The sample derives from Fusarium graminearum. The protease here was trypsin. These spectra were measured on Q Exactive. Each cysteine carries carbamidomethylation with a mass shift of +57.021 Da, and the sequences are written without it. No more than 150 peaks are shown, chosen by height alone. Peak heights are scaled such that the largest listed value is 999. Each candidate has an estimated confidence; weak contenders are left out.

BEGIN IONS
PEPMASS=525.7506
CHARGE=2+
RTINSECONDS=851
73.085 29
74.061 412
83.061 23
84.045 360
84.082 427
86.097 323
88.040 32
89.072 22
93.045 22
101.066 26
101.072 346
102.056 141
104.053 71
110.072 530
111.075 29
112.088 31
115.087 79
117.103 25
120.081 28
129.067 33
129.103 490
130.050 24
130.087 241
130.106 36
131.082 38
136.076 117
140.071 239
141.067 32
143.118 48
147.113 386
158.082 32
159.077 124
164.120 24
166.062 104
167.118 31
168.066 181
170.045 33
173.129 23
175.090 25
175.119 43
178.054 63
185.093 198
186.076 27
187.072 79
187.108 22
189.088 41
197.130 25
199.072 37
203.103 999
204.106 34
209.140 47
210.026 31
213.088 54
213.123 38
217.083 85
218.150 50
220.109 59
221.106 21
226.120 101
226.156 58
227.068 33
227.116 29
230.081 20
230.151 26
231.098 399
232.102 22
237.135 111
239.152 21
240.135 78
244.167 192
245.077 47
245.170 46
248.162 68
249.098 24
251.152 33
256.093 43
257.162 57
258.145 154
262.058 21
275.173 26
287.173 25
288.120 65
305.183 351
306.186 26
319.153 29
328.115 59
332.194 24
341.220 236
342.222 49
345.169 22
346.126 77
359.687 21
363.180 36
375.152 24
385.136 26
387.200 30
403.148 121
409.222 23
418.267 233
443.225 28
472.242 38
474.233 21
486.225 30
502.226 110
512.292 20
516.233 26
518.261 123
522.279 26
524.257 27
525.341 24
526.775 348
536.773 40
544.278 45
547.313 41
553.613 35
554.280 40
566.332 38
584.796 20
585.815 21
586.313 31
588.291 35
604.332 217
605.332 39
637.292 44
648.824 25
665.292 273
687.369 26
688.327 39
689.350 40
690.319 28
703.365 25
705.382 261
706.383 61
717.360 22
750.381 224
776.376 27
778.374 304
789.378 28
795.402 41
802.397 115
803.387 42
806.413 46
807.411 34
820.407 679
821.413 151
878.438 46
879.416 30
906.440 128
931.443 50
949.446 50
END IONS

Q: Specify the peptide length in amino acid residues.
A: It has 10 residues.

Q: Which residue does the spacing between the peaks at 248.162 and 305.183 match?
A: The residue mass of glycine (G) is 57.021, which matches the gap of 57.021.

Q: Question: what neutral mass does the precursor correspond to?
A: 1049.487 Da. Working: subtract the proton mass 1.00728 from the m/z, then multiply by 2.

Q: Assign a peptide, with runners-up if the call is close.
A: TEDTGEIGTK
Conf.: 99%

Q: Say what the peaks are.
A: 147.113: y1 +K, 248.162: y2 +T, 305.183: y3 +G, 418.267: y4 +I, 547.313: y5 +E, 604.332: y6 +G, 705.382: y7 +T, 820.407: y8 +D, 949.446: y9 +E, 231.098: b2 +TE, 346.126: b3 +D, 129.103: y1-H2O, 130.087: y1-NH3, 230.151: y2-H2O, 287.173: y3-H2O, 687.369: y7-H2O, 802.397: y8-H2O, 803.387: y8-NH3, 931.443: y9-H2O, 213.088: b2-H2O, 328.115: b3-H2O, 74.061: a1, 203.103: a2, 288.120: TGE internal, 403.148: EDTG internal, 84.045: immonium E-H2O, 84.082: immonium K-NH3, 86.097: immonium L/I, 88.040: immonium D, 102.056: immonium E, 130.106: y1-H2O iso1, 204.106: a2 iso1, 232.102: b2 iso1, 306.186: y3 iso1, 605.332: y6 iso1, 706.383: y7 iso1, 821.413: y8 iso1

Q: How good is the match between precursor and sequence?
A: Error in ppm: -1.0 (calculated m/z 525.7511).